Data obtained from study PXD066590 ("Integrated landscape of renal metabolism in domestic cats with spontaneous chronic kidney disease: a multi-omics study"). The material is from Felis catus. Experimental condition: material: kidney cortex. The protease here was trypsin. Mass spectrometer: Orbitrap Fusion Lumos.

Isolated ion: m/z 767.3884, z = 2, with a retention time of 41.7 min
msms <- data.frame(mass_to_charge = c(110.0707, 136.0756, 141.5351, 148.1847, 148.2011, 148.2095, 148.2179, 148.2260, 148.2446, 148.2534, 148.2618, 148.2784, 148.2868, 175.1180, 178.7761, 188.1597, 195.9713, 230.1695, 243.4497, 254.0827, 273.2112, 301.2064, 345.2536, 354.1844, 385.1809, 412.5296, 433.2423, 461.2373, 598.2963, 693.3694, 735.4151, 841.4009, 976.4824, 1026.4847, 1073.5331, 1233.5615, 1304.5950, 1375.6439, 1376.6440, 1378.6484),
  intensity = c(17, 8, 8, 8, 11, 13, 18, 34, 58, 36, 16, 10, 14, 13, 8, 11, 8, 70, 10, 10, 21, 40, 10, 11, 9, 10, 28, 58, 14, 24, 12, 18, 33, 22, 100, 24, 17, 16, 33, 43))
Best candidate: (tmt)-AC(cam)PPGEGQVSFR
Chance of being right: 99%
Modified residues: a TMT 6/10/11-plex tag on the N-terminus and carbamidomethylation on C2
Molecular formula: C63[13C]4H105N18[15N]O20S
Error: +0.9 ppm
Matched intensity: 49%
Protein match: Rho guanine nucleotide exchange factor 12 (ARHGEF12, M3X136)
Residues: 1305-1316
Stretches of unproven order: P4-E6, G7-Q8, V9-F11
Annotated peaks:
175.1180,y1
693.3694,y6
976.4824,y9
1073.5331,y10
1233.5615,y11
301.2064,b1
461.2373,b2
841.4009,b6
1026.4847,b8
273.2112,a1
433.2423,a2
230.1695,whole tag